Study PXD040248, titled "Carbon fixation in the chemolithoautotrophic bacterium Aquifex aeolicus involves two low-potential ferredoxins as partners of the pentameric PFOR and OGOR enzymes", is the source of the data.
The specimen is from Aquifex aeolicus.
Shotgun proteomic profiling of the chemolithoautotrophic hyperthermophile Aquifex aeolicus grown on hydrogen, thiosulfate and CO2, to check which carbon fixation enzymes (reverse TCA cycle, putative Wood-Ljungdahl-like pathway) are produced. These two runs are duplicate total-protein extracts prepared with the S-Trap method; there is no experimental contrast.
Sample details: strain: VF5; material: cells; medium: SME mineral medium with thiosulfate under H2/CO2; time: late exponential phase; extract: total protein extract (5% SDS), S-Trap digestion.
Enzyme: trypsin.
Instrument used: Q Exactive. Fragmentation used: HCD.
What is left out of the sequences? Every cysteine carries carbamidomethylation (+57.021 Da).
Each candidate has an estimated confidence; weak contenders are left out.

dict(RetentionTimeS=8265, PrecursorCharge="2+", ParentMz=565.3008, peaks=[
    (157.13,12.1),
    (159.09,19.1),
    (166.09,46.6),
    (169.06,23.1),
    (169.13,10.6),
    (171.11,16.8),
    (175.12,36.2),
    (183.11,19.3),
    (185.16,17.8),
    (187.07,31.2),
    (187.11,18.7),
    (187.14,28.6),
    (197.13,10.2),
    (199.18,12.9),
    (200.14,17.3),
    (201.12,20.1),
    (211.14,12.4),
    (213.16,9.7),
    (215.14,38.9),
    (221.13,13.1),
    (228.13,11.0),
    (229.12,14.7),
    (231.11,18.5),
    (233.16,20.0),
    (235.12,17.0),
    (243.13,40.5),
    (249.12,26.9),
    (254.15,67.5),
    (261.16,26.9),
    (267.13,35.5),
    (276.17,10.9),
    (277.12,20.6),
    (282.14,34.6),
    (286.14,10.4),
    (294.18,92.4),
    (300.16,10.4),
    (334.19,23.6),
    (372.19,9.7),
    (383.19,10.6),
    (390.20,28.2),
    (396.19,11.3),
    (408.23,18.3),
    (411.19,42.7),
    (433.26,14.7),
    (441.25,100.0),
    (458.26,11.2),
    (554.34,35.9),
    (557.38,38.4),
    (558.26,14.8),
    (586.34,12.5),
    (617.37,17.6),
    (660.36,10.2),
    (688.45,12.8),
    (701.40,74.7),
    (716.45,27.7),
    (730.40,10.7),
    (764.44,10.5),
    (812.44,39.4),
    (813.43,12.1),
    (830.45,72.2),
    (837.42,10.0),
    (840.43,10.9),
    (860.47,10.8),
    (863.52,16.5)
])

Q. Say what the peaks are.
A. 169.06: b2-18, 187.07: b2, 276.17: y2-18, 282.14: b3-18, 294.18: y2, 300.16: b3, 372.19: internal IEF-18, 390.20: internal IEF, 408.23: internal FIF, 411.19: b4-18, 441.25: y3, 554.34: y4, 558.26: b5-18, 701.40: y5, 812.44: y6-18, 813.43: y6-17, 830.45: y6

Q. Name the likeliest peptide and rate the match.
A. EGIEFIFFK
Conf.: high

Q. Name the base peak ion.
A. m/z 441.25 is assigned as y3, that is, the last 3 residues (FFK), charge 1+.

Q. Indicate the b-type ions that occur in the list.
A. b2 and b3.

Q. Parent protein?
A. PhoH-like protein (phoH, O67366), residues 299 to 307.